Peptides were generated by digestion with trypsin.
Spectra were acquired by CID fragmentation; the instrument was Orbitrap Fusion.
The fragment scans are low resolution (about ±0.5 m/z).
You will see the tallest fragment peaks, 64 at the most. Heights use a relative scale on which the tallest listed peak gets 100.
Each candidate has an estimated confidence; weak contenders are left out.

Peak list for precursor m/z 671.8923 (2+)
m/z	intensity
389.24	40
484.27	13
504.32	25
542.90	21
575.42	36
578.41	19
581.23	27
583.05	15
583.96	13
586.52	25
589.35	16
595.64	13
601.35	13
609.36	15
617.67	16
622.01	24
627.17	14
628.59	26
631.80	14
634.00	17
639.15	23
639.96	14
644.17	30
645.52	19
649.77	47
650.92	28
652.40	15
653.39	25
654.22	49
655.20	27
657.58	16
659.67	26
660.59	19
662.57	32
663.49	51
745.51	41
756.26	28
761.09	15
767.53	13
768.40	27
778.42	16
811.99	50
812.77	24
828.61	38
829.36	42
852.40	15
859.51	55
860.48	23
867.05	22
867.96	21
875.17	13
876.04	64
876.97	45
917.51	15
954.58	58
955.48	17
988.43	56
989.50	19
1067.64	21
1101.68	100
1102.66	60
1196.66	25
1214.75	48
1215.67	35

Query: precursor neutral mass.
Computed: 1341.770 Da. Method: (m/z − 1.00728) × 2.

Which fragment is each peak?
ion	m/z
y(3) +LEK	389.24
y(4) +D	504.32
y(5) +A	575.42
y(7) +AV	745.51
y(8) +N	859.51
y(9) +E	988.43
y(10) +I	1101.68
y(11) +I	1214.75
b(4)	484.27
b(7) +NAV	768.40
b(9) +AD	954.58
b(10) +L	1067.64
b(11) +E	1196.66
b(6)-NH3	652.40
y(8) iso1	860.48
b(9) iso1	955.48
y(9) iso1	989.50
y(10) iso1	1102.66
y(11) iso1	1215.67

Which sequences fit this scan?
KIIENAVADLEK [99%]

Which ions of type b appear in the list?
b4, b7, b9, b10 and b11.

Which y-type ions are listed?
y3, y4, y5, y7, y8, y9, y10 and y11.

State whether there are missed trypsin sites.
Missed after K1; count 1.